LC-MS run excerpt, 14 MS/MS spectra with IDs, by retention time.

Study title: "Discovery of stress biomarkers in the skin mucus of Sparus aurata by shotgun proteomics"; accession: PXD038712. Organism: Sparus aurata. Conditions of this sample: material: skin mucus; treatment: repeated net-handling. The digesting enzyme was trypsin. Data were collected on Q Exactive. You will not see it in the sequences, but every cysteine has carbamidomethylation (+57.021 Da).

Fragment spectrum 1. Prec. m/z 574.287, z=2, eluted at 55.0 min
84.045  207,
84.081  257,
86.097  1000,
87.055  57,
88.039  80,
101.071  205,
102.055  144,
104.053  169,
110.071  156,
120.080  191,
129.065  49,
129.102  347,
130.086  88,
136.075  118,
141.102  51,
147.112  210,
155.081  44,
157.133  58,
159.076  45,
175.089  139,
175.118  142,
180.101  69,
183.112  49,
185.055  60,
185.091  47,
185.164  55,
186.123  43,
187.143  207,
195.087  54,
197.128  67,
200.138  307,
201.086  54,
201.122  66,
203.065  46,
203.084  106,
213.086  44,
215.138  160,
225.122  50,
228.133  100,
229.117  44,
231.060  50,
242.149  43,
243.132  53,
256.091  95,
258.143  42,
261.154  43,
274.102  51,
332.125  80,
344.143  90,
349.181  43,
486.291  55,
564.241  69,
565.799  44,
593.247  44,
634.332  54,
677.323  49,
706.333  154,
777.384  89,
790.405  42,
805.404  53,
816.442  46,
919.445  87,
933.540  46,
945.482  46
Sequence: MAEIQAELDK
Posterior probability: 90%
Calculated monoisotopic mass: 1146.5591 Da
Identified fragments:
86.097: imm. L/I
129.102: y1-H2O
84.081: imm. K-NH3
147.112: y1
84.045: imm. E-H2O
101.071: imm. Q
104.053: imm. M
102.055: imm. E
175.089: a2
203.084: b2
130.086: y1-NH3
332.125: b3
88.039: imm. D
945.482: y8
816.442: y7

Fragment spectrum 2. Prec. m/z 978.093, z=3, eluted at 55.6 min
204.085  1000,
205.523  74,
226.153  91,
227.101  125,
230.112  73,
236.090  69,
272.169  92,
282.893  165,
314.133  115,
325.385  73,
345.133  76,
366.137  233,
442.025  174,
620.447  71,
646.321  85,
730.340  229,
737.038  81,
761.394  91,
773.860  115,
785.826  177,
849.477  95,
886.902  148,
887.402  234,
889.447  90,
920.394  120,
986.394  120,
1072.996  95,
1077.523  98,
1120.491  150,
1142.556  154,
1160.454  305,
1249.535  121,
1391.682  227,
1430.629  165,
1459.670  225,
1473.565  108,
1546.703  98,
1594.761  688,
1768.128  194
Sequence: SSPKEEEEEDPESPLEEEEEEAEKK
Posterior probability: 90%
Calculated monoisotopic mass: 2931.2517 Da
Identified fragments:
1160.454: b10
887.402: y15++ 13C
730.340: y12++
1459.670: y12
785.826: b14++
1120.491: y9
886.902: y15++
1249.535: y10
314.133: int PES
773.860: y13++
1473.565: b13
1546.703: y13

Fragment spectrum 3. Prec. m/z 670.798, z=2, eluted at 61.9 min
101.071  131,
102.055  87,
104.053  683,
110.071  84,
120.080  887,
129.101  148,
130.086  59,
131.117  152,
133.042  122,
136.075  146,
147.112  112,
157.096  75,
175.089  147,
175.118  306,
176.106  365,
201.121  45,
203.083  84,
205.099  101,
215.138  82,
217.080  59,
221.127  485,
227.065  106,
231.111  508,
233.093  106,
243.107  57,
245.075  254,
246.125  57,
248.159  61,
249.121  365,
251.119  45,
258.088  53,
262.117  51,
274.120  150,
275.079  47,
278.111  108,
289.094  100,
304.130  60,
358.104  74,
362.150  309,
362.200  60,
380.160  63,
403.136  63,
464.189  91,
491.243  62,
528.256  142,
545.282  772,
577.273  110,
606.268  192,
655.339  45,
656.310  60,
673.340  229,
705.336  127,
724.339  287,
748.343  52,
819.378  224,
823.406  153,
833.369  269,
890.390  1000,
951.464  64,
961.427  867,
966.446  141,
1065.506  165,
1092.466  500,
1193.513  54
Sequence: FTMAGCQPCIR
Posterior probability: 99%
Calculated monoisotopic mass: 1339.5835 Da
Identified fragments:
890.390: y7
120.080: imm. F
961.427: y8
545.282: y4
104.053: imm. M
231.111: b2-H2O
1092.466: y9
221.127: a2
249.121: b2
362.150: b3-H2O
175.118: y1
833.369: y6
673.340: y5
274.120: int CI
175.089: int MA-CO
528.256: y4-NH3
101.071: imm. Q
133.042: imm. C(cam)
233.093: int TM
205.099: int TM-CO
289.094: int CQ
203.083: int MA
380.160: b3
304.130: int TMA
656.310: y5-NH3
246.125: int CI-CO
1193.513: y10
258.088: int PC
Probable co-eluting peptide: EDMFNVDENTK, charge 2, m/z 671.28; its peaks: y1 147.112, b2 245.075, y2 248.159, y3 362.200, y4 491.243, y5 606.268, y6 705.336, y7 819.378, y8 966.446

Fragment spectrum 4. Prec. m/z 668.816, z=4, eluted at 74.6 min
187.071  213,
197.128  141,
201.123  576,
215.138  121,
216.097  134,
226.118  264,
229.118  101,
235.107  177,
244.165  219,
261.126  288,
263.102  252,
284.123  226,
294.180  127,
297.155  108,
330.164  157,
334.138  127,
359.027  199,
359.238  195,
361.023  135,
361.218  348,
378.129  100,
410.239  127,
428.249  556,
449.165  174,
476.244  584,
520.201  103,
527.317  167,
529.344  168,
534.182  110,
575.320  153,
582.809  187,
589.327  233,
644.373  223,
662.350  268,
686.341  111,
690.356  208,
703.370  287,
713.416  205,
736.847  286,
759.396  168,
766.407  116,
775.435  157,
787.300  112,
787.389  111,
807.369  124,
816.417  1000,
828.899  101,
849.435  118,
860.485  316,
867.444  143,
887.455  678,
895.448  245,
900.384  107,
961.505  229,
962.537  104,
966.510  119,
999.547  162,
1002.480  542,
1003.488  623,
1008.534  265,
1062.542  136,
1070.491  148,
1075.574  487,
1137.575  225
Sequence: TEMHSSNLGLKPATEEDENLDSVR
Posterior probability: 90%
Calculated monoisotopic mass: 2671.2395 Da
Identified fragments:
476.244: y4
361.218: y3
703.370: y6
589.327: y5
1070.491: b10
334.138: a3
787.300: b7
686.341: y6-NH3
900.384: b8
Probable co-eluting peptide: SLELENQTLYK, charge 2, m/z 669.35; its peaks: b2 201.123, b3 330.164, y6 766.407, y7 895.448, y8 1008.534, y9 1137.575

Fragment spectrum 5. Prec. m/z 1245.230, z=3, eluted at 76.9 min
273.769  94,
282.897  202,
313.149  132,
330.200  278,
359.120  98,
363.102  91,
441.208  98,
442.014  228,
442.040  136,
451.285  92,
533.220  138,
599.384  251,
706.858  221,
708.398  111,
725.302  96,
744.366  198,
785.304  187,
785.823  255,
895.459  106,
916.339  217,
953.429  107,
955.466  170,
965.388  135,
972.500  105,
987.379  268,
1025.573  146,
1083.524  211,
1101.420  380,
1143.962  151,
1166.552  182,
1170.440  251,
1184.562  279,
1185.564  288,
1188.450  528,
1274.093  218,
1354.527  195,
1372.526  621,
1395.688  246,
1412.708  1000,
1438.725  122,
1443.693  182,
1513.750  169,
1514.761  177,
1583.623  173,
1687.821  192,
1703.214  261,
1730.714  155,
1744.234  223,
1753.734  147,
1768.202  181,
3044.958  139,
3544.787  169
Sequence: SDSSPSSHMANSPSPNTSSSTSSTPSQQYTHLQTPL
Posterior probability: 90%
Calculated monoisotopic mass: 3732.6446 Da
Identified fragments:
1412.708: y12
1372.526: b14
1188.450: b12
1101.420: b11
330.200: y3
987.379: b10
1170.440: b12-H2O
1395.688: y12-NH3
1744.234: b34-H2O++
706.858: y12++
916.339: b9
1354.527: b14-H2O
1687.821: y15
785.304: b8
1514.761: y13 13C
1583.623: b16
1513.750: y13
313.149: int PNT
708.398: y6
972.500: y8
359.120: b4-H2O
441.208: int PSQQ

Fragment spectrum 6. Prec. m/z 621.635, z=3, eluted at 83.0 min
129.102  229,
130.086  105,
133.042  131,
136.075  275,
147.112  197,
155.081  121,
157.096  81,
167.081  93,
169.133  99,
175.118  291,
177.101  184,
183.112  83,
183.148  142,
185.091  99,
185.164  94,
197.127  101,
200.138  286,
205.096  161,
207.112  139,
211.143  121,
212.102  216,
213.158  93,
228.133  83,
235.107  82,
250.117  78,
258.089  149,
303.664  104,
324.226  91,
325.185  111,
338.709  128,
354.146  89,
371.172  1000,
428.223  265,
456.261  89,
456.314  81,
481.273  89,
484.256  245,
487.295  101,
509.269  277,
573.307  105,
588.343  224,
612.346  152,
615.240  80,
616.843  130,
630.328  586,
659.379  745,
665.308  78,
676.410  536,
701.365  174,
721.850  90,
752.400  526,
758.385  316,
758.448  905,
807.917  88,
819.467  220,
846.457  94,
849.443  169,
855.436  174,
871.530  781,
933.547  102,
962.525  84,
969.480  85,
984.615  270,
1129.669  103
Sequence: GFVGNSFGGAGGPGAGGNNIR
Posterior probability: 90%
Calculated monoisotopic mass: 1861.8820 Da
Identified fragments:
630.328: y6
758.385: y8
175.118: y1
428.223: y9++
177.101: a2
701.365: y7
855.436: y9
205.096: b2
573.307: y5
969.480: y11
Probable co-eluting peptide: CPILVATAVAAR, charge 2, m/z 621.36; its peaks: b2 258.089, b3 371.172, b4 484.256, y5 487.295, y6 588.343, y7 659.379, y8 758.448, y9 871.530, y10 984.615

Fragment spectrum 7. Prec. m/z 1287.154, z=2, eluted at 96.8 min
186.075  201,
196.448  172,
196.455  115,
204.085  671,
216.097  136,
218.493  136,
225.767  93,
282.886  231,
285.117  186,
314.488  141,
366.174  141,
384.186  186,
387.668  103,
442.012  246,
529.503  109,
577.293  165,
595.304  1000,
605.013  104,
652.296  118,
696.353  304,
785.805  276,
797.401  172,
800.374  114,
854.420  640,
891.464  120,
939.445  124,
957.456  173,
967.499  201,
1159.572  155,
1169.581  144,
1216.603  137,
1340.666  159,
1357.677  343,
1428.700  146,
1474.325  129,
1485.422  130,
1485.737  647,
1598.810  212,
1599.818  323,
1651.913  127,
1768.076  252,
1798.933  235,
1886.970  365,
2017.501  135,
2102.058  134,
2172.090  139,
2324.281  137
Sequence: GGTSVASQSSLLGASTTTLGTTPTYSK
Posterior probability: 90%
Calculated monoisotopic mass: 2572.2868 Da
Identified fragments:
595.304: y5
1485.737: y15
854.420: y8
1357.677: y13
1599.818: y16 13C
696.353: y6
1798.933: y18
1598.810: y16
967.499: y9
285.117: b4-H2O
384.186: b5-H2O
957.456: b11-H2O
797.401: y7
577.293: y5-H2O
1340.666: y13-NH3
1428.700: y14
2172.090: y22
1216.603: b14
216.097: b3
891.464: y18-NH3++

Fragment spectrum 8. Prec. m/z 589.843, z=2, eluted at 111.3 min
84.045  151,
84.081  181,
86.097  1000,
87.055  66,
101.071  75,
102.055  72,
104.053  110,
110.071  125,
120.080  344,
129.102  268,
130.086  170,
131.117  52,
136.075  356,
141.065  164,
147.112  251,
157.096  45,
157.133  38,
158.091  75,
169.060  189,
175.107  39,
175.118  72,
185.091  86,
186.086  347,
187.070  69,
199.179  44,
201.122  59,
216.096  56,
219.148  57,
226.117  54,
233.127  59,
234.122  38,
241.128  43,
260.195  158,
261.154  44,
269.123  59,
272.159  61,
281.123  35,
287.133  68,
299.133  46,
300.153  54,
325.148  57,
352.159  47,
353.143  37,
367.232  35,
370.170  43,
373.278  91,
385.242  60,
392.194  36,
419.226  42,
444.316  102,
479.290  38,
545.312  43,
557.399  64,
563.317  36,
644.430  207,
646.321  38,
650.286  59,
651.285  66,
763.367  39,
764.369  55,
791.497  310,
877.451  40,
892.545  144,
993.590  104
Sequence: ANTTFSLALLK
Posterior probability: 99%
Calculated monoisotopic mass: 1177.6707 Da
Identified fragments:
86.097: imm. L/I
186.086: b2
120.080: imm. F
791.497: y7
129.102: y1-H2O
147.112: y1
644.430: y6
169.060: b2-NH3
84.081: imm. K-NH3
130.086: y1-NH3
260.195: y2
892.545: y8
993.590: y9
444.316: y4
373.278: y3
158.091: a2
287.133: b3
87.055: imm. N
557.399: y5
272.159: int SLA
385.242: int SLAL
269.123: b3-H2O
201.122: int SL
216.096: int NT
545.312: y10-H2O++
370.170: b4-H2O
419.226: int FSLA

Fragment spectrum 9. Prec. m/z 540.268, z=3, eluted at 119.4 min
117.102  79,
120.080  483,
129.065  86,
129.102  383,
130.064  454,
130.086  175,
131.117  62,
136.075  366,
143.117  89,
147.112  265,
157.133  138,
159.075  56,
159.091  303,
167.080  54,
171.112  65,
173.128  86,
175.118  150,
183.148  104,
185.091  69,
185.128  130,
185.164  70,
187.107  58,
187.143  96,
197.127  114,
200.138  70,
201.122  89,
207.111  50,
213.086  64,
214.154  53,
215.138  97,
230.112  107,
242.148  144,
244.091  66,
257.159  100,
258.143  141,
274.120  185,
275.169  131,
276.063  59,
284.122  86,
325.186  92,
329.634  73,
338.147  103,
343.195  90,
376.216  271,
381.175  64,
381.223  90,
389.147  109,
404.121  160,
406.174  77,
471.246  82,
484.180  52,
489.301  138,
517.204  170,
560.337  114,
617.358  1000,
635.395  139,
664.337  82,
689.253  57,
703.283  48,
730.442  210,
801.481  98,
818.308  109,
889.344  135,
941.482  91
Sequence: ICDQWDALGALTQK
Posterior probability: 99%
Calculated monoisotopic mass: 1617.7821 Da
Identified fragments:
617.358: y6
129.102: y1-H2O
159.091: imm. W
376.216: y3
147.112: y1
730.442: y7
274.120: b2
130.086: y1-NH3
517.204: b4
404.121: int CDQ
242.148: int ALG
258.143: y2-NH3
489.301: y4
157.133: int AL-CO
889.344: b7
275.169: y2
185.128: int AL
560.337: y5
197.127: int LT-H2O
389.147: b3
818.308: b6
230.112: int TQ
257.159: y2-H2O
801.481: y8
215.138: int LT
187.143: int LT-CO
325.186: int LTQ-H2O
343.195: int LTQ
143.117: int LG-CO
129.065: int GA
664.337: y12-H2O++
244.091: int DQ
171.112: int LG
276.063: int CD
703.283: b5

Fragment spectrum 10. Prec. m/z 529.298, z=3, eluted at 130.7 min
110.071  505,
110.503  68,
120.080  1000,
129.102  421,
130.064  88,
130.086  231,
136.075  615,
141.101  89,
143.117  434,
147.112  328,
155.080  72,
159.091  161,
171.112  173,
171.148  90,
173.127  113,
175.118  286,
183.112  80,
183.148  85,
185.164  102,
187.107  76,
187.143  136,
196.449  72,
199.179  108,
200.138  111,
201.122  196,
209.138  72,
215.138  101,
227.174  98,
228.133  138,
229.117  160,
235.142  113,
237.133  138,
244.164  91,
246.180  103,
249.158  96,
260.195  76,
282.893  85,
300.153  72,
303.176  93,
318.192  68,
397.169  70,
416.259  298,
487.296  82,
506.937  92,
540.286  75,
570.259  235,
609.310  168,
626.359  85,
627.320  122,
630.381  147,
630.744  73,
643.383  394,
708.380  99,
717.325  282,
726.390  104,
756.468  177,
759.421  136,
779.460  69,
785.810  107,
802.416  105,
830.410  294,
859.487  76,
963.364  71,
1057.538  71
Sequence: SRNPDFLLNIIQR
Posterior probability: 99%
Calculated monoisotopic mass: 1584.8736 Da
Identified fragments:
120.080: imm. F
643.383: y5
416.259: y3
830.410: b7
175.118: y1
717.325: b6
570.259: b5
756.468: y6
802.416: a7
303.176: y2
626.359: y5-NH3
1057.538: b9

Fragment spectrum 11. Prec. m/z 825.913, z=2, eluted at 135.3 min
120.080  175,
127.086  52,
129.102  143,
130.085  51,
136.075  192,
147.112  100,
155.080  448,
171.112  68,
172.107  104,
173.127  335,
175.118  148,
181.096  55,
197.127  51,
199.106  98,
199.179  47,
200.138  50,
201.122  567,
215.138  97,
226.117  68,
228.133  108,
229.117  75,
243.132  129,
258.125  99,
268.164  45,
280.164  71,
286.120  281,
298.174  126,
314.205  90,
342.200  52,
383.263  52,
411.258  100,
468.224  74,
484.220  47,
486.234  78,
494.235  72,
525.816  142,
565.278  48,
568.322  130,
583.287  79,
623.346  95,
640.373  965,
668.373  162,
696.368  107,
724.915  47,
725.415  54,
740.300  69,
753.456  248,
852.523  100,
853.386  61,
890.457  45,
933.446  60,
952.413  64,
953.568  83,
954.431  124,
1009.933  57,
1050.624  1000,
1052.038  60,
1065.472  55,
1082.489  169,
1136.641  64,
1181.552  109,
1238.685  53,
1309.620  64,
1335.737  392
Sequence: ELVQVQTLMDSMTR
Posterior probability: 90%
Calculated monoisotopic mass: 1649.8117 Da
Identified fragments:
1082.489: y9
175.118: y1
243.132: b2
954.431: y8
1181.552: y10
215.138: a2
314.205: a3
494.235: y4
740.300: y6
1309.620: y11
853.386: y7
1065.472: y9-NH3
342.200: b3
Probable co-eluting peptide: TVIPGMPTVIPPGLTR, charge 2, m/z 824.98; its peaks: b2 201.122, b4 411.258, y6 640.373, b7 696.368, y7 753.456, y8 852.523, y9 953.568, y10 1050.624, y12 1238.685, y13 1335.737

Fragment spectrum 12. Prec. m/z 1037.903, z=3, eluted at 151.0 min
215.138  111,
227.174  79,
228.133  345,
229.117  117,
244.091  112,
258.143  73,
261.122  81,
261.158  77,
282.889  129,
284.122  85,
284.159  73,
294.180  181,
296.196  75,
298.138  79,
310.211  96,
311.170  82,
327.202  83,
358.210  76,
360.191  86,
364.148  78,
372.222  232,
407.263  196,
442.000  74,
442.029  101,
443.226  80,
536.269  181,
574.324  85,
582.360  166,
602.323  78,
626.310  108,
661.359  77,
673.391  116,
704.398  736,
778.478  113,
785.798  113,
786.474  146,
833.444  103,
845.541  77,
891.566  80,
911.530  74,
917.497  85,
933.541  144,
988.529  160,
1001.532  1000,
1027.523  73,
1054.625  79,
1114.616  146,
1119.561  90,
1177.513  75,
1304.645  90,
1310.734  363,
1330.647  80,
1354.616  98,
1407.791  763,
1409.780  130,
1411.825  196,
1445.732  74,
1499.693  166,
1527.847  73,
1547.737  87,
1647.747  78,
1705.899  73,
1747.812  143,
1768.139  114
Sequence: LFPYVTLVLTEQNWPPVIPATATGLSQR
Posterior probability: 90%
Calculated monoisotopic mass: 3110.6805 Da
Identified fragments:
1001.532: y10
1407.791: y14
704.398: y14++
1310.734: y13
407.263: int PPVI
294.180: int PPV
1114.616: y11
933.541: b8
673.391: int PYVTLV
833.444: y8
310.211: int PVI
360.191: int PYV
574.324: int PYVTL
261.158: b2
661.359: y6
358.210: b3
258.143: int GLS

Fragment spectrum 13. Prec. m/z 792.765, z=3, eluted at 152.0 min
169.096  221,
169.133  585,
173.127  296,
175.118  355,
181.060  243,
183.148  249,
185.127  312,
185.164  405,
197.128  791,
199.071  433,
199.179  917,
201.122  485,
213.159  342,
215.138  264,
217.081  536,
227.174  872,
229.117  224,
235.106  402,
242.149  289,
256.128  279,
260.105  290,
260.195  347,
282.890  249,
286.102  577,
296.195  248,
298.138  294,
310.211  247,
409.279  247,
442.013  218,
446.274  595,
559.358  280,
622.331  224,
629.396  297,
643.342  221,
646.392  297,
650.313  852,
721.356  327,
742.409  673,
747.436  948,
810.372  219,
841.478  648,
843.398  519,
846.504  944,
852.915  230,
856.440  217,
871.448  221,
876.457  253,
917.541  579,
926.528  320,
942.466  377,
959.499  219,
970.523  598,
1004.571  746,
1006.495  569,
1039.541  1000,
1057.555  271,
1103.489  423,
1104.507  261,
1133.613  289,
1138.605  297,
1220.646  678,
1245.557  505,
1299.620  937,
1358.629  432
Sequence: VPVLFGEVESVSESAVTSLWLK
Posterior probability: 99%
Calculated monoisotopic mass: 2375.2624 Da
Identified fragments:
1039.541: b10-H2O
747.436: y6
846.504: y7
197.128: b2
1004.571: y9
1220.646: y11
742.409: b7
841.478: b8
970.523: b9
446.274: y3
169.133: a2
917.541: y8
260.195: y2
1138.605: b11-H2O
646.392: y5
1133.613: y10
559.358: y4
1057.555: b10
296.195: b3
409.279: b4
310.211: int PVL
643.342: int PVLFGE

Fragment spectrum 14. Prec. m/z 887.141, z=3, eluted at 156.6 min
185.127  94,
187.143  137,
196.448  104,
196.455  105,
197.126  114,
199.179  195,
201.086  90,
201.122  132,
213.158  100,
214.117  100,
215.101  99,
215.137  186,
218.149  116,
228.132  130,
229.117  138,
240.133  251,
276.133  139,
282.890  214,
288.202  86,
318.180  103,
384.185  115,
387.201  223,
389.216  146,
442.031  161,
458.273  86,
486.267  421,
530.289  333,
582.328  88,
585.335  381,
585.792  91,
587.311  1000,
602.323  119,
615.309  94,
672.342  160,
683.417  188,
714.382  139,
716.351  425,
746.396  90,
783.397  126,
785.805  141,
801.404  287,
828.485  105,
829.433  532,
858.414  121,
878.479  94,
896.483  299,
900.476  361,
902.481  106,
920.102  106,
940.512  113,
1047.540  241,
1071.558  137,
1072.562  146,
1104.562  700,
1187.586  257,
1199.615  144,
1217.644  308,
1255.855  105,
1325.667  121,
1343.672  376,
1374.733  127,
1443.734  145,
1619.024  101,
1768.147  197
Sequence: PAAFVVESIGTDVGVLGFAIEGPSQAK
Posterior probability: 90%
Calculated monoisotopic mass: 2658.3905 Da
Identified fragments:
587.311: y6
1104.562: y11
829.433: y8
716.351: y7
486.267: b5
585.335: b6
1343.672: b14
900.476: y9
530.289: y5
1217.644: y12
896.483: b9-H2O
801.404: b8
1187.586: b12
240.133: b3
1047.540: y10
387.201: b4
1072.562: b11
389.216: int AAFV
714.382: b7
276.133: int GFA
229.117: int VE
201.122: y2-NH3
783.397: b8-H2O
1325.667: b14-H2O
218.149: y2
384.185: int PSQA
318.180: int AFV
213.158: int VL
215.101: int DV
185.127: int AI
458.273: a5